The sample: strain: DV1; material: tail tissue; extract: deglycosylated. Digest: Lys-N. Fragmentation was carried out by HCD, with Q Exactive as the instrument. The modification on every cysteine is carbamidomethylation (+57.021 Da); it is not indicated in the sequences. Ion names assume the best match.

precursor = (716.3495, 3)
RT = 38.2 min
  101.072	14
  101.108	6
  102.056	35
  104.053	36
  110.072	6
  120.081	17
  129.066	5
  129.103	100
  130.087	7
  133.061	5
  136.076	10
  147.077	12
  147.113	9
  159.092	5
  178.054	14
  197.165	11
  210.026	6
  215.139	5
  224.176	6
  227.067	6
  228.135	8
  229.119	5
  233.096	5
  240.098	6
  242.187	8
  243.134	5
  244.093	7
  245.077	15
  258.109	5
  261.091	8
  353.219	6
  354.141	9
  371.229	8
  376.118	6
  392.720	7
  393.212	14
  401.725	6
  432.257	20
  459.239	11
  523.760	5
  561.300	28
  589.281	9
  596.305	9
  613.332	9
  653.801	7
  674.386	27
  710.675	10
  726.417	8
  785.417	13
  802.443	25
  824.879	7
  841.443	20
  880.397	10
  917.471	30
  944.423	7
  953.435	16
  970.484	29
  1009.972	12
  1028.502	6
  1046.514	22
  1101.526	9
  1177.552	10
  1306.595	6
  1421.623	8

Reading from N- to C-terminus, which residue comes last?
Lysine, K.

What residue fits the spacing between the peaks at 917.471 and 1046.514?
The interval measures 129.043 and matches glutamate (E), residue mass 129.043.

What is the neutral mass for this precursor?
Neutral mass = 3 × (m/z − 1.00728) = 2146.027 Da.

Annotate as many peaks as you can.
ion	m/z
y1 +K	147.11
y3 +RE	432.26
y4 +E	561.30
y5 +L	674.39
y6 +Q	802.44
y6++	401.73
y7 +D	917.47
y7++	459.24
y8 +E	1046.51
y8++	523.76
y9 +M	1177.55
y9++	589.28
y10 +E	1306.60
y10++	653.80
y11 +D	1421.62
y13++ +NL	824.88
y15++ +EQ	953.44
y16++ +L	1009.97
b2 +KL	242.19
b3 +E	371.23
b5 +QN	613.33
b6 +L	726.42
b7 +D	841.44
b8 +E	970.48
b9 +M	1101.53
y1-H2O	129.10
y1-NH3	130.09
y6-NH3	785.42
y6-H2O++	392.72
y6-NH3++	393.21
y8-H2O	1028.50
y14-NH3++	880.40
y15-H2O++	944.42
b2-H2O	224.18
b3-H2O	353.22
b5-NH3	596.31
a1	101.11
precursor-NH3+++	710.68
internal LE-CO	215.14
internal DE-H2O	227.07
internal NL	228.14
internal LD	229.12
internal EM-CO	233.10
internal EQ-H2O	240.10
internal LE	243.13
internal DQ	244.09
internal DE	245.08
internal EQ	258.11
internal EM	261.09
internal DEM	376.12
immonium Q	101.07
immonium E	102.06
immonium M	104.05

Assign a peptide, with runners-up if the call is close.
1. KLEQNLDEMEDQLEREK, 99%

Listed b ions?
b2, b3, b5, b6, b7, b8 and b9.

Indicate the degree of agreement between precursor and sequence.
Using the theoretical m/z of 716.3477, one obtains an error of +2.5 ppm.

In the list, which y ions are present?
y1, y3, y4, y5, y6, y7, y8, y9, y10, y11, y13, y15 and y16.